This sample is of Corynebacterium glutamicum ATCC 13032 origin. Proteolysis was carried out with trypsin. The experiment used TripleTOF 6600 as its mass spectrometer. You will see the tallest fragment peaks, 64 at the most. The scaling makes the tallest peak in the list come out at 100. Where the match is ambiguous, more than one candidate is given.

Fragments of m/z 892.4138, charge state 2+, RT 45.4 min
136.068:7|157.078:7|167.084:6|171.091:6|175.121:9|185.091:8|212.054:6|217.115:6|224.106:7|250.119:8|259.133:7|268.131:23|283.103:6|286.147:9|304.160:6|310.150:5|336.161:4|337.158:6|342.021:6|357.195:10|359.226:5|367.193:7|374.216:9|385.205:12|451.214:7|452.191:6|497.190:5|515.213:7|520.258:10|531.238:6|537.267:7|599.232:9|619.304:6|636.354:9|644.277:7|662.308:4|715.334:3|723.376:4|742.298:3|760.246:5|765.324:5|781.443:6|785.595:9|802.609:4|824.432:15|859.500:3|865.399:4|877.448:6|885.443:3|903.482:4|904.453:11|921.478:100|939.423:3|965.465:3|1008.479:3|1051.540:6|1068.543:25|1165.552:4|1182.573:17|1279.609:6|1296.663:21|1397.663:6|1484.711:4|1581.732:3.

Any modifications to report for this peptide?
None.

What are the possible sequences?
SDPSTNNFPTSVYAQR, probability 99%

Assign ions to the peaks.
y1+ = 175.121, y3+ = 374.216, y5+ = 636.354, y6+ = 723.376, y7+ = 824.432, y8+ = 921.478, y9+ = 1068.543, y10+ = 1182.573, y12+ = 1397.663, y13+ = 1484.711, y2-NH3+ = 286.147, y3-NH3+ = 357.195, y4-NH3+ = 520.258, y8-H2O+ = 903.482, y8-NH3+ = 904.453, y9-NH3+ = 1051.540, y10-NH3+ = 1165.552, y11-NH3+ = 1279.609, int(PS) = 185.091, int(PTSV) = 385.205, int(PTSVYA) = 619.304

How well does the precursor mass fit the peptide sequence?
The calculated m/z comes out at 892.4159, for an error of -2.4 ppm.

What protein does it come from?
Xaa-Pro aminopeptidase (Cgl1487, Q8NQE8), residues 2 to 17.

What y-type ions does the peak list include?
y1, y3, y5, y6, y7, y8, y9, y10, y12 and y13.

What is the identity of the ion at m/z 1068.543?
It is y9+ at m/z 1068.543: the last 9 residues (FPTSVYAQR), charge 1+.